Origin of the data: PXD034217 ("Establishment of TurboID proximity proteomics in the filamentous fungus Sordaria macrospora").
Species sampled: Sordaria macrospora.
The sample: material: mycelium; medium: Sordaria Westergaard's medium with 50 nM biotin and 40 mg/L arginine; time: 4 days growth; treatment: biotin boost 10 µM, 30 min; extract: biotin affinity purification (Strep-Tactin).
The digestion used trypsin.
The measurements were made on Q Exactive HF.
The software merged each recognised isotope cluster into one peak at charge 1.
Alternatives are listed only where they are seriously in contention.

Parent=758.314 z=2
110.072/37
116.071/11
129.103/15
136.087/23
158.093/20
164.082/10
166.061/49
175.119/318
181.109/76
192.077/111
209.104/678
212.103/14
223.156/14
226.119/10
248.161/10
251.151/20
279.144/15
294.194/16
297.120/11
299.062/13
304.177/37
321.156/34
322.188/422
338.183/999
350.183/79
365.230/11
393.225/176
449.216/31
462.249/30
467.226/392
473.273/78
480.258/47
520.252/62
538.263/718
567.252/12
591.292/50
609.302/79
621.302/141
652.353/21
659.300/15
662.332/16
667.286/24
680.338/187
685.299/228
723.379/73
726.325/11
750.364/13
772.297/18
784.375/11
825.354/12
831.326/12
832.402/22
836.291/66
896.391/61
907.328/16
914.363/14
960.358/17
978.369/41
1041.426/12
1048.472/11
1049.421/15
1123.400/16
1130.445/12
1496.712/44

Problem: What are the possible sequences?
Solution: AHIASEAC[Trioxidation]M[Oxidation]AEYR - 90%

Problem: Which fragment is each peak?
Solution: 110.072 is imm H, 158.093 is y(1)-NH3, 175.119 is y(1), 181.109 is a(2), 209.104 is b(2), 223.156 is HI-CO internal, 251.151 is HI internal, 294.194 is a(3), 304.177 is b(3)-H2O, 321.156 is y(2)-NH3, 322.188 is b(3), 338.183 is y(2), 365.230 is a(4), 393.225 is b(4), 449.216 is y(3)-H2O, 462.249 is b(5)-H2O, 467.226 is y(3), 480.258 is b(5), 520.252 is y(4)-H2O, 538.263 is y(4), 591.292 is b(6)-H2O, 609.302 is b(6), 621.302 is y(5)-CH4SO, 662.332 is b(7)-H2O, 667.286 is y(5)-H2O, 680.338 is b(7), 685.299 is y(5), 772.297 is y(6)-CH4SO, 831.326 is b(8), 836.291 is y(6), 907.328 is y(7), 914.363 is b(9)-CH4SO, 960.358 is b(9)-H2O, 978.369 is b(9), 1123.400 is y(9), 1130.445 is y(10)-CH4SO

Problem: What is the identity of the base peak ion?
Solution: For m/z 338.183, the assignment is y(2): the last 2 residues (YR), charge 1+.